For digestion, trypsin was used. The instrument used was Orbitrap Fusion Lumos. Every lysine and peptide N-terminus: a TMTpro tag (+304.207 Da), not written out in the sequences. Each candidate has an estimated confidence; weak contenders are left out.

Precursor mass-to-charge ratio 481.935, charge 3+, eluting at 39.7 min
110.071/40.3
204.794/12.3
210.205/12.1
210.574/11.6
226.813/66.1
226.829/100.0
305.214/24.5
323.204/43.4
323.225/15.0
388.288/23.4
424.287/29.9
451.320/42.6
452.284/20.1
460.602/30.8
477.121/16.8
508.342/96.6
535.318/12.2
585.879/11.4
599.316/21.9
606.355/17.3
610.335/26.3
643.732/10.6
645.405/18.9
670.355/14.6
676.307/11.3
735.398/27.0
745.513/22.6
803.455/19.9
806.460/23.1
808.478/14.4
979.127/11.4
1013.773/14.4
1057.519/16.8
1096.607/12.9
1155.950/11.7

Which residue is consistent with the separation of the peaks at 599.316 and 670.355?
That is a gap of 71.039, so it matches alanine (A) (residue mass 71.037).

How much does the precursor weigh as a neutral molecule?
Computed: 1442.783 Da. Method: (m/z − 1.00728) × 3.

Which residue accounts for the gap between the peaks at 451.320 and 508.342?
The observed gap, 57.022, agrees with the residue mass of glycine (G), 57.021.

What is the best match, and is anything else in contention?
{"FM[Oxidation]AEHGK": "99%"}

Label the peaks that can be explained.
451.320 → y1
508.342 → y2
645.405 → y3
323.204 → y3 2+
452.284 → b1
599.316 → b2
670.355 → b3
535.318 → b2-CH4SO
606.355 → b3-CH4SO
735.398 → b4-CH4SO
424.287 → a1
460.602 → p-CH4SO 3+
110.071 → immonium H
305.214 → whole tag

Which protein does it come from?
Putative sun protein (sun, Q6MNX6), residues 361 to 367.

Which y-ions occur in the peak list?
y1, y2 and y3.